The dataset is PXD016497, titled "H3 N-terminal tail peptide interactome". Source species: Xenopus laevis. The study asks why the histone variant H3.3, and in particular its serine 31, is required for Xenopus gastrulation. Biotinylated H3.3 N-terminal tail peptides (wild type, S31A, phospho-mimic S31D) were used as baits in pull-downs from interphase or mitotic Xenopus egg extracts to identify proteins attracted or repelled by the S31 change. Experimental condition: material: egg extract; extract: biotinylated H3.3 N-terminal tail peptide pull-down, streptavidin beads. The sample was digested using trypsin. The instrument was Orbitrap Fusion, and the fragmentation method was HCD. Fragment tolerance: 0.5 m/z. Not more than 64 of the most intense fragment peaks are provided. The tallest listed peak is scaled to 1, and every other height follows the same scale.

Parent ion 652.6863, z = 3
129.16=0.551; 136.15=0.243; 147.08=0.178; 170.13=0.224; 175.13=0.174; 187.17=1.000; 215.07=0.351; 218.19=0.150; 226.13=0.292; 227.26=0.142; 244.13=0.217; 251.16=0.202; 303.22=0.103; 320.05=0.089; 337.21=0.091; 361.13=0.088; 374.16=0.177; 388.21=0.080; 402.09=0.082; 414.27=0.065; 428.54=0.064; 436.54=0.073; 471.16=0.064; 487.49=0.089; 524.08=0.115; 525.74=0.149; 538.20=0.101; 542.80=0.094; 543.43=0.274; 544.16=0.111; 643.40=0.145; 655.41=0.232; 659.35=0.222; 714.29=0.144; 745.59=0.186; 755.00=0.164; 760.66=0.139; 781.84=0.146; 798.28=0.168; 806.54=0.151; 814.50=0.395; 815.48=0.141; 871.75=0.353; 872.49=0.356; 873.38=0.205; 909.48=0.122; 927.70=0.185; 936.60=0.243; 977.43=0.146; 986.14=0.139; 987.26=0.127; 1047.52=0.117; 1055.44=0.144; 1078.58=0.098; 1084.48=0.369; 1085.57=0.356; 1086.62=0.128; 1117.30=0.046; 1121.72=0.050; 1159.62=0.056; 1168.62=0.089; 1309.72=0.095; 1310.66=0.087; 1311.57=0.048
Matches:
1. TIFSPTPKPGSLATANEPK (high)
Molecular formula: C88H142N22O28; Share of listed intensity explained: 42%; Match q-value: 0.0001; From protein: PHD and RING finger domain-containing protein 1 isoform X1 (phrf1.S, A0A8J0V9T6); Taxon: Xenopus laevis; Precursor neutral mass: 1955.037 Da; Order not shown by the fragments: T1-I2, S4-P5, P7-K8, P9-A13, T14-E17
Annotation:
y1-H2O 129.16
y1 147.08
a2 or y3²⁺ 187.17
b2 215.07
y2-H2O 226.13
y2 244.13
y14³⁺ 471.16
y11²⁺ 542.80
y13²⁺ 655.41
y6 659.35
y16²⁺ 798.28
y17²⁺ 871.75
b8 872.49
b8+i 873.38
y11 1084.48
y13 1309.72
y13+i 1310.66